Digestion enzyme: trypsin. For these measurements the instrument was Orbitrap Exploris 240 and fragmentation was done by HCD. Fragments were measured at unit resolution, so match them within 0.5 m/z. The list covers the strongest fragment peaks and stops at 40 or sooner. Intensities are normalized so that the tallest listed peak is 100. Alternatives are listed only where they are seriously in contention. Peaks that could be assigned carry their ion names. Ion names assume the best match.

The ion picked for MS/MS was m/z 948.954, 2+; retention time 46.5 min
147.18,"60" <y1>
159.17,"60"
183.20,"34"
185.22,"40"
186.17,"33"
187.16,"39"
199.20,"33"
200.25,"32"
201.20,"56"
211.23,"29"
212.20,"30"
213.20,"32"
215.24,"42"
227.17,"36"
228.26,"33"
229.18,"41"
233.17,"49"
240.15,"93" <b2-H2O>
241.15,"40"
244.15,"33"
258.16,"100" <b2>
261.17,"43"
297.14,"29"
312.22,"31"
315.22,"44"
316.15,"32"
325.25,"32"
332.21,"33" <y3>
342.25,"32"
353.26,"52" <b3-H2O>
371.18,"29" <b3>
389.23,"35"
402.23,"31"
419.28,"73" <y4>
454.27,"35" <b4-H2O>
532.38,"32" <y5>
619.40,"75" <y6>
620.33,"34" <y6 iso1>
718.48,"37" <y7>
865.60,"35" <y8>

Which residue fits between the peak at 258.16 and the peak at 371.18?
The distance between the peaks is 113.02, which fits the residue mass of leucine or isoleucine (L/I), 113.08.

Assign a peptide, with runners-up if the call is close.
{"EQLTDMENAFVSLSNAK": 0.99}

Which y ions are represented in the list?
y1, y3, y4, y5, y6, y7 and y8.

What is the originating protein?
Golgin subfamily A member 2 (LOC551520, A0A7M7RAK4), residues 548 to 564.